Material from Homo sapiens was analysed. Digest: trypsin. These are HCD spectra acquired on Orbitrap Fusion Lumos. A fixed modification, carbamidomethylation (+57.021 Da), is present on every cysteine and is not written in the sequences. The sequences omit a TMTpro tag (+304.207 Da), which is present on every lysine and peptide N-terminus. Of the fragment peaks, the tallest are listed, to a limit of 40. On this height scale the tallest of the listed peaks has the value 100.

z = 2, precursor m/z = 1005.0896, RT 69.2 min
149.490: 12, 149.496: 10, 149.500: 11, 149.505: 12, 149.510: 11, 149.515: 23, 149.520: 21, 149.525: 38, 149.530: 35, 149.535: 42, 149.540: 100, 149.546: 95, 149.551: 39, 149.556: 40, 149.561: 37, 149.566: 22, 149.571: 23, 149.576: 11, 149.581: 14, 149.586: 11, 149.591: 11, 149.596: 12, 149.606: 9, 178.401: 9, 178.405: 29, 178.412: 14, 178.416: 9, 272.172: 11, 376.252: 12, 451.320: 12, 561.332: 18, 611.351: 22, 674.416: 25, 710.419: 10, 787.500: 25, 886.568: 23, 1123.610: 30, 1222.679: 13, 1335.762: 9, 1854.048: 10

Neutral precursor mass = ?
Mass (neutral) 2008.165 Da, computed as (m/z − 1.00728) × 2.

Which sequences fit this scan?
AANILVGENLVCK (firm, 99%)

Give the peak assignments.
376.252 = b(1), 451.320 = y(1), 561.332 = b(3), 611.351 = y(2), 674.416 = b(4), 710.419 = y(3), 787.500 = b(5), 886.568 = b(6), 1123.610 = y(7), 1222.679 = y(8), 1335.762 = y(9)